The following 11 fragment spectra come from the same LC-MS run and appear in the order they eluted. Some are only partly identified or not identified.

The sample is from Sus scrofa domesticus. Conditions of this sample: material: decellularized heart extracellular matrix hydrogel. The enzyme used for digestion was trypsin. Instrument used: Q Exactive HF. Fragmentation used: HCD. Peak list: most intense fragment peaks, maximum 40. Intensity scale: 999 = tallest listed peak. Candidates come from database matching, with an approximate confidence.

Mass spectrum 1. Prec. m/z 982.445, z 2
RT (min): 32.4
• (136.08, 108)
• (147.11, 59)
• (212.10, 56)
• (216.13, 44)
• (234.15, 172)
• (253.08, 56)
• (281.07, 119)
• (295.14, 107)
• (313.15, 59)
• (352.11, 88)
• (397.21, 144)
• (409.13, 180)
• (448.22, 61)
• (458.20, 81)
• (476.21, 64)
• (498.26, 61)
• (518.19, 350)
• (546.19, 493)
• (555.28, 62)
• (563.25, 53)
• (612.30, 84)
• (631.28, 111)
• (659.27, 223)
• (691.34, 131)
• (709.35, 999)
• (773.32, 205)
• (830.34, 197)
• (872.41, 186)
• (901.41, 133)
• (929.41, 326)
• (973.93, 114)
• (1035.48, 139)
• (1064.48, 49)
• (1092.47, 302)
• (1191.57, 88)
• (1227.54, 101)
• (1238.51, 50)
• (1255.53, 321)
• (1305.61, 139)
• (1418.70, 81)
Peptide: C(pyrocam)HAGHLNGVYYPGGTYSK [0.75]
Assigned peaks: 136.08 is immonium Y, 147.11 is y1, 212.10 is int. PGG, 216.13 is y2-H2O, 234.15 is y2, 253.08 is a2, 281.07 is b2, 313.15 is int. PGGT, 352.11 is b3, 397.21 is y3, 409.13 is b4, 476.21 is int. PGGTY, 498.26 is y4, 518.19 is a5, 546.19 is b5, 555.28 is y5, 563.25 is int. PGGTYS, 612.30 is y6, 631.28 is a6, 659.27 is b6, 691.34 is y7-H2O, 709.35 is y7, 773.32 is b7, 830.34 is b8, 872.41 is y8, 901.41 is a9, 929.41 is b9, 973.93 is p-NH3^2+, 1035.48 is y9, 1064.48 is a10, 1092.47 is b10, 1191.57 is y11, 1227.54 is a11, 1238.51 is b11-NH3, 1255.53 is b11, 1305.61 is y12, 1418.70 is y13

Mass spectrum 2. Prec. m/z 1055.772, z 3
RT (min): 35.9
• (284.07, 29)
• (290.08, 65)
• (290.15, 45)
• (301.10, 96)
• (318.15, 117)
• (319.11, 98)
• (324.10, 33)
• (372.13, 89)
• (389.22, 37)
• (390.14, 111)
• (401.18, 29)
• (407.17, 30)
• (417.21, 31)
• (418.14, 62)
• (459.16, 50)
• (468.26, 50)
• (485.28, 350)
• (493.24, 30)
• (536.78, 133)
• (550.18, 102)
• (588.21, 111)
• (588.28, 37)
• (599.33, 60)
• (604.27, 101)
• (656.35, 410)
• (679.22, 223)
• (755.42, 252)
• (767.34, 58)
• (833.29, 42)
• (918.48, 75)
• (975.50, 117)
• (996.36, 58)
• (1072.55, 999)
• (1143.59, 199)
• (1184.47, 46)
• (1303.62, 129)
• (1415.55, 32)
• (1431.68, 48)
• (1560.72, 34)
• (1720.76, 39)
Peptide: (cam)-C(cam)TAC(cam)EPGYTGQYC(cam)EQC(cam)APGYVGNPNVR [0.75]
Assigned peaks: 290.08 is int. C(cam)E, 301.10 is b2-H2O, 318.15 is int. PGY, 319.11 is b2, 324.10 is int. YC(cam), 372.13 is b3-H2O, 390.14 is b3, 417.21 is int. PGYV, 418.14 is int. C(cam)EQ, 468.26 is y4-NH3, 485.28 is y4, 536.78 is y10^2+, 550.18 is b4, 588.28 is int. PGYVGN, 599.33 is y5, 604.27 is int. PGYTGQ, 656.35 is y6, 679.22 is b5, 755.42 is y7, 833.29 is b7, 918.48 is y8, 975.50 is y9, 996.36 is b8, 1072.55 is y10, 1143.59 is y11, 1303.62 is y12, 1431.68 is y13, 1560.72 is y14, 1720.76 is y15

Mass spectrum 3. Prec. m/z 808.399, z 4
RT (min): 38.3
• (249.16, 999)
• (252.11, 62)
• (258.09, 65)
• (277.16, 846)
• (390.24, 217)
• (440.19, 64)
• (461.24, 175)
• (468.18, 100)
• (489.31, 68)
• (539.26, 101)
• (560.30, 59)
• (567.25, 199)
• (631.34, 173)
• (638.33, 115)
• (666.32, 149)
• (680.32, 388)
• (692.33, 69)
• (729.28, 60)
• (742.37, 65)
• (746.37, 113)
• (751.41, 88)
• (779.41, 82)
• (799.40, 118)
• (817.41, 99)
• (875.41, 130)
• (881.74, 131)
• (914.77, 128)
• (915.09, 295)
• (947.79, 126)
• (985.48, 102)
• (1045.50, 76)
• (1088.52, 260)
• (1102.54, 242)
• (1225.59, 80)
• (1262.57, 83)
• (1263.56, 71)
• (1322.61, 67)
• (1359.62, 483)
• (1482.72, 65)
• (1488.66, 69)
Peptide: YLIVVTDGH(cam)PLEGYKEPC(cam)GGLEDAVNEAK [0.70]
Assigned peaks: 249.16 is a2, 252.11 is int. GH(cam), 258.09 is int. PC(cam), 277.16 is b2, 390.24 is b3, 461.24 is y4, 468.18 is int. TDGH(cam), 489.31 is b4, 560.30 is y5, 631.34 is y6, 680.32 is y13^2+, 746.37 is y7, 875.41 is y8, 881.74 is y24^3+, 914.77 is y25^3+, 947.79 is y26^3+, 985.48 is y27^3+, 1088.52 is y20^2+, 1102.54 is y11, 1262.57 is y12, 1359.62 is y13, 1488.66 is y14

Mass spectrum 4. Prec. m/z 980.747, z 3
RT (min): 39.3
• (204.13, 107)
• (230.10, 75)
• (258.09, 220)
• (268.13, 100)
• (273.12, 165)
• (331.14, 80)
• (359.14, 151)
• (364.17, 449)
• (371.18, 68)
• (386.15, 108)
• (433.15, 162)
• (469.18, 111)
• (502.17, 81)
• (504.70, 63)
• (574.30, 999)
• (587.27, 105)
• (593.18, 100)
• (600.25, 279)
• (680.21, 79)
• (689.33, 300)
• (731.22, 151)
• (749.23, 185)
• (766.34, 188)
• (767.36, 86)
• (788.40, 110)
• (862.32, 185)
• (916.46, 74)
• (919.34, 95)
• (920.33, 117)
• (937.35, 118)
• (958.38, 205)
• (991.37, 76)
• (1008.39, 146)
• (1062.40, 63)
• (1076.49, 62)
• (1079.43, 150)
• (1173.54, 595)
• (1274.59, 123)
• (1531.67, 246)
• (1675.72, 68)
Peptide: (cam)-SQC(cam)C(cam)SSLGAAWGSPC(cam)TPC(cam)QVDPIC(cam)GK [0.70]
Assigned peaks: 204.13 is y2, 230.10 is int. PC(cam)-CO, 258.09 is int. PC(cam), 273.12 is b2, 331.14 is int. WGS, 359.14 is int. PC(cam)T, 364.17 is y3, 371.18 is int. PIC(cam), 386.15 is int. PC(cam)Q, 433.15 is b3, 574.30 is y5, 587.27 is y10^2+, 593.18 is b4, 600.25 is int. PC(cam)QVD, 680.21 is b5, 689.33 is y6, 749.23 is b6-H2O, 766.34 is y13^2+, 788.40 is y7, 862.32 is b7-H2O, 916.46 is y8, 919.34 is b8-H2O, 920.33 is b8-NH3, 937.35 is b8, 991.37 is b9-NH3, 1008.39 is b9, 1062.40 is b10-NH3, 1076.49 is y9, 1079.43 is b10, 1173.54 is y10, 1274.59 is y11, 1531.67 is y13, 1675.72 is y15

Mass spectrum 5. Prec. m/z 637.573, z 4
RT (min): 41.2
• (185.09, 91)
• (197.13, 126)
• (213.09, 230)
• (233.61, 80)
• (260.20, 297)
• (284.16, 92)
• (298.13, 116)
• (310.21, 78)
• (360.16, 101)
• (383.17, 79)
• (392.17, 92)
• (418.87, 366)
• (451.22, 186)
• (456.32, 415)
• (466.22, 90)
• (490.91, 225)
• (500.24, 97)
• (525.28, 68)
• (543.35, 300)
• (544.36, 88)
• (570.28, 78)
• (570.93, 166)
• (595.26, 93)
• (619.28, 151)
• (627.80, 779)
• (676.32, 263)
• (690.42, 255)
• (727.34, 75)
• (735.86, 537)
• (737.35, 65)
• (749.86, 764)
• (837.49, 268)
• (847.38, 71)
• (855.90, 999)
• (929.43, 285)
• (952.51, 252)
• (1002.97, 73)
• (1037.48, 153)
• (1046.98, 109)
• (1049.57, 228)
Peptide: H(cam)RDETSLSRDPFPDFFSPVLK [0.45]; else (cam)-HRDETSLSRDPFPDFFSPVLK [0.20]
These differ only in where the modification sits.
Assigned peaks (best match): 185.09 is int. SP, 197.13 is int. PV, 213.09 is int. DP, 233.61 is b3^2+, 260.20 is y2, 284.16 is int. SPV, 298.13 is b4^2+, 310.21 is int. PVL, 360.16 is int. DPF, 383.17 is b6-H2O^2+, 392.17 is b6^2+, 418.87 is b10^3+, 451.22 is b11^3+, 456.32 is y4, 466.22 is b3, 500.24 is b12^3+, 525.28 is y9^2+, 543.35 is y5, 570.28 is b9^2+, 570.93 is b14^3+, 595.26 is b4, 619.28 is b10-NH3^2+, 627.80 is b10^2+, 676.32 is b11^2+, 690.42 is y6, 749.86 is b12^2+, 837.49 is y7, 847.38 is b14-NH3^2+, 855.90 is b14^2+, 929.43 is b15^2+, 952.51 is y8, 1002.97 is b16^2+, 1037.48 is b17-H2O^2+, 1049.57 is y9

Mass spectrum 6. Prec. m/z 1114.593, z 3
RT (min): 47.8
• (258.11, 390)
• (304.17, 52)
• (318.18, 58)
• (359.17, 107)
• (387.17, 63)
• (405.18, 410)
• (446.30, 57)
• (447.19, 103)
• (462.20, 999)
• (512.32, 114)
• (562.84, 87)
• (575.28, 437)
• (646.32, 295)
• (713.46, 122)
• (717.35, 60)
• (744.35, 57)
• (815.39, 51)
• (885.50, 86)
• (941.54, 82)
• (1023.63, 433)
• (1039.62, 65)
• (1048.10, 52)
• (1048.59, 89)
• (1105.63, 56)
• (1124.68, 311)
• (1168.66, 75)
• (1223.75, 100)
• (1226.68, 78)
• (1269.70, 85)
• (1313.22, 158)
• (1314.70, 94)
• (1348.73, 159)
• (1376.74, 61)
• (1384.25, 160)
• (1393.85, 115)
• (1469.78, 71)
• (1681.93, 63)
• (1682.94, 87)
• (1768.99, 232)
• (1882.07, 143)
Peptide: (carb)-DVFGLAASSDQLNVISC(cam)QGLVTPGRPGISLVK [0.90]
Theoretical neutral mass: 3340.7449 Da
Stretches of unproven order: D1-V2, S9-D10, Q11-L12, N13-V14, C17-Q18, G19-L20, P23-R25, P26-I28, S29-K32
Assigned peaks: 258.11 is b2, 304.17 is int. VFG, 318.18 is int. FGL, 387.17 is b3-H2O, 405.18 is b3, 446.30 is y4, 462.20 is b4, 512.32 is y10^2+, 562.84 is y11^2+, 575.28 is b5, 646.32 is b6, 713.46 is y7, 717.35 is b7, 941.54 is y18^2+, 1023.63 is y10, 1048.10 is y20^2+, 1124.68 is y11, 1168.66 is y22^2+, 1223.75 is y12, 1269.70 is y24^2+, 1313.22 is y25^2+, 1348.73 is y26^2+, 1384.25 is y27^2+, 1393.85 is y14, 1681.93 is y16, 1682.94 is y16 M+1, 1768.99 is y17, 1882.07 is y18

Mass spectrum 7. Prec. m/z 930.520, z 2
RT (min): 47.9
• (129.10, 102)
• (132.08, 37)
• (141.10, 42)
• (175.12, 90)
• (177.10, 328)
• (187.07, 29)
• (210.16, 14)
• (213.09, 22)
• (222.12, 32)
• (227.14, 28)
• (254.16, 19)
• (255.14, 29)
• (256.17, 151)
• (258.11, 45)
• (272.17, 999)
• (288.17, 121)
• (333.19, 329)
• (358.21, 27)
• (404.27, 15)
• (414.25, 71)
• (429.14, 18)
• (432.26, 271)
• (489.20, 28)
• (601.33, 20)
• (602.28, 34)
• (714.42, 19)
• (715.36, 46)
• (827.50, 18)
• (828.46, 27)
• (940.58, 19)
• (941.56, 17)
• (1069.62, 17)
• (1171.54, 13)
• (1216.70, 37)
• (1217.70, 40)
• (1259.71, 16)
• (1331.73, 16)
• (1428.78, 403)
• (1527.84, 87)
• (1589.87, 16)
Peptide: (cam)-FKVPDFELLLLTDPR [0.75]
Assigned peaks: 175.12 is y1, 177.10 is a1, 213.09 is int. PD, 254.16 is y2-H2O, 255.14 is y2-NH3, 272.17 is y2, 333.19 is b2, 404.27 is a3, 414.25 is y7^2+, 432.26 is b3, 489.20 is int. PDFE, 601.33 is y5, 602.28 is int. PDFEL, 714.42 is y6, 715.36 is int. PDFELL, 827.50 is y7, 940.58 is y8, 1069.62 is y9, 1216.70 is y10, 1217.70 is y10 M+1, 1259.71 is b10, 1331.73 is y11, 1428.78 is y12, 1527.84 is y13

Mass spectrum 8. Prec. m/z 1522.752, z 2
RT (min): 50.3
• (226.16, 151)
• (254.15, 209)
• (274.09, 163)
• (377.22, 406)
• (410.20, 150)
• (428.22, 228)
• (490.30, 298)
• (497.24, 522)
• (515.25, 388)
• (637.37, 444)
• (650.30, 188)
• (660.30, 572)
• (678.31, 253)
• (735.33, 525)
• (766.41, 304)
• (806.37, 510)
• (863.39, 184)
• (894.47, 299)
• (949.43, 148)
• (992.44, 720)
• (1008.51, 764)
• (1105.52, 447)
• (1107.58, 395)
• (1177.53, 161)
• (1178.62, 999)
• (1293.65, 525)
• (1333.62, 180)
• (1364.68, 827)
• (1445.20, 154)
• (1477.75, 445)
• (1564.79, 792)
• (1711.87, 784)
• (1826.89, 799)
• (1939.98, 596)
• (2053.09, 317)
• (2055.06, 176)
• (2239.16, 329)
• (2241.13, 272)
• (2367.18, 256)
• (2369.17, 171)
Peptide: (cam)-VPSSSYGAGELLDFSLADAVNQEFLTTR [0.75]
Assigned peaks: 226.16 is a2, 254.15 is b2, 377.22 is y3, 410.20 is b4-H2O, 428.22 is b4, 490.30 is y4, 497.24 is b5-H2O, 515.25 is b5, 637.37 is y5, 660.30 is b6-H2O, 678.31 is b6, 735.33 is b7, 766.41 is y6, 806.37 is b8, 863.39 is b9, 894.47 is y7, 992.44 is b10, 1008.51 is y8, 1105.52 is b11, 1107.58 is y9, 1178.62 is y10, 1293.65 is y11, 1333.62 is b13, 1364.68 is y12, 1564.79 is y14, 1711.87 is y15, 1826.89 is y16, 1939.98 is y17, 2367.18 is y22

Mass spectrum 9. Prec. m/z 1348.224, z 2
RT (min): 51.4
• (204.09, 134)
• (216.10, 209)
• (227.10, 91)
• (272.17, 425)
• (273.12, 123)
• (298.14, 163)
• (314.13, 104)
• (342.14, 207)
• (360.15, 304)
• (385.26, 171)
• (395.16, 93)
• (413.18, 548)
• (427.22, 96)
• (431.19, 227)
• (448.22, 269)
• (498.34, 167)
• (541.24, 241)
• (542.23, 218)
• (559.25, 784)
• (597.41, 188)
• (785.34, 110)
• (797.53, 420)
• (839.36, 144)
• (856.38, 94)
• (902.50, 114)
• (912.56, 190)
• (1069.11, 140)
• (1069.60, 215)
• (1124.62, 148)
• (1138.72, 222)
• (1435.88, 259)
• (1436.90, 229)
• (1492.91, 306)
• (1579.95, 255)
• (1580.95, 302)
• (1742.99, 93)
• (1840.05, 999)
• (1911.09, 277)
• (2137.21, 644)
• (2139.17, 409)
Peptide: (cam)-TGGSAQPEAPYSGPSLLIDSLVLLPR [0.70]
Assigned peaks: 216.10 is b2, 227.10 is int. PE, 272.17 is y2, 273.12 is b3, 298.14 is int. PEA, 342.14 is b4-H2O, 360.15 is b4, 385.26 is y3, 413.18 is b5-H2O, 431.19 is b5, 498.34 is y4, 541.24 is b6-H2O, 542.23 is b6-NH3, 559.25 is b6, 597.41 is y5, 785.34 is b8, 797.53 is y7, 839.36 is b9-NH3, 856.38 is b9, 912.56 is y8, 1069.11 is y20^2+, 1069.60 is y20^2+ M+1, 1124.62 is y21-NH3^2+, 1138.72 is y10, 1435.88 is y13, 1492.91 is y14, 1579.95 is y15, 1580.95 is y15 M+1, 1742.99 is y16, 1840.05 is y17, 1911.09 is y18, 2137.21 is y20

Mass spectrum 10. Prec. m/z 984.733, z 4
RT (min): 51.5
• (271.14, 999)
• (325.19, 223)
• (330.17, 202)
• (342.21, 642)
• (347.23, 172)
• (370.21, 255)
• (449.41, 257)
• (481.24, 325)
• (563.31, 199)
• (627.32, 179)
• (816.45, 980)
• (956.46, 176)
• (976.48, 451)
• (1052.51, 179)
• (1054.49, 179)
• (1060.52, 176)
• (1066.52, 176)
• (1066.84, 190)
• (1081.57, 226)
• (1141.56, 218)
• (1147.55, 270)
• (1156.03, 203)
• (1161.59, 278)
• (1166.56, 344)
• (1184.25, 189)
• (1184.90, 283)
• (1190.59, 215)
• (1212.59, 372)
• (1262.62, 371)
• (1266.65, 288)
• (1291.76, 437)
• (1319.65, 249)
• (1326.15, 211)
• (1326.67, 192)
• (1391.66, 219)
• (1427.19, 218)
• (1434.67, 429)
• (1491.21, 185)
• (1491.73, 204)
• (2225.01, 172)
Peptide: VGNVQELSELSEQVLETLHDAMH(cam)ETLC(cam)PGVTDISK [0.15]; else VGNVQELSELSEQVLETLH(cam)DAMHETLC(cam)PGVTDISK [0.15]
These differ only in where the modification sits.
Assigned peaks (best match): 271.14 is b3, 330.17 is int. ELS, 342.21 is a4, 347.23 is y3, 370.21 is b4, 481.24 is b5-NH3, 563.31 is y5, 627.32 is b6, 816.45 is y8, 956.46 is b9, 976.48 is y9, 1052.51 is b10-NH3, 1147.55 is y20-NH3^2+, 1156.03 is y20^2+, 1190.59 is y11, 1212.59 is y21^2+, 1319.65 is y12, 1326.15 is y23^2+

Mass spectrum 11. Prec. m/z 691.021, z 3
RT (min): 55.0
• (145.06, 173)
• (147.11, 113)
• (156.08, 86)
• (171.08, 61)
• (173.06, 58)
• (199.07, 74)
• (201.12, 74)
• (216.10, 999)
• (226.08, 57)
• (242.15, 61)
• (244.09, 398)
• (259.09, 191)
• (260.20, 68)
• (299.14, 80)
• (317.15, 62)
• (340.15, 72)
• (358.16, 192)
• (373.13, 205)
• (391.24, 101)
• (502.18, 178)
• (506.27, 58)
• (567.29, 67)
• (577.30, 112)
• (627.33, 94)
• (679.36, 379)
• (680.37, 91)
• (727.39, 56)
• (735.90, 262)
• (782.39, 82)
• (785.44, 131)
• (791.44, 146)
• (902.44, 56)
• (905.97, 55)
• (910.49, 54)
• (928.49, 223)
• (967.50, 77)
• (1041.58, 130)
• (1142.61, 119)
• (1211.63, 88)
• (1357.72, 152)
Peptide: (cam)-DAEEVISQTIHTIADMIK [0.90]
Theoretical neutral mass: 2070.0303 Da
Stretches of unproven order: S7-Q8, T12-I13
Assigned peaks: 145.06 is a1, 147.11 is y1, 173.06 is b1, 201.12 is int. IS, 216.10 is a2, 226.08 is b2-H2O, 244.09 is b2, 259.09 is int. EE, 260.20 is y2, 299.14 is int. SQT-H2O, 317.15 is int. SQT, 340.15 is int. EEV-H2O, 358.16 is int. EEV, 373.13 is b3, 391.24 is y3, 502.18 is b4, 506.27 is y4, 577.30 is y5, 627.33 is y11-NH3^2+, 679.36 is y12^2+, 727.39 is y13-NH3^2+, 735.90 is y13^2+, 785.44 is y14^2+, 791.44 is y7, 905.97 is y16-NH3^2+, 928.49 is y8, 1041.58 is y9, 1142.61 is y10, 1357.72 is y12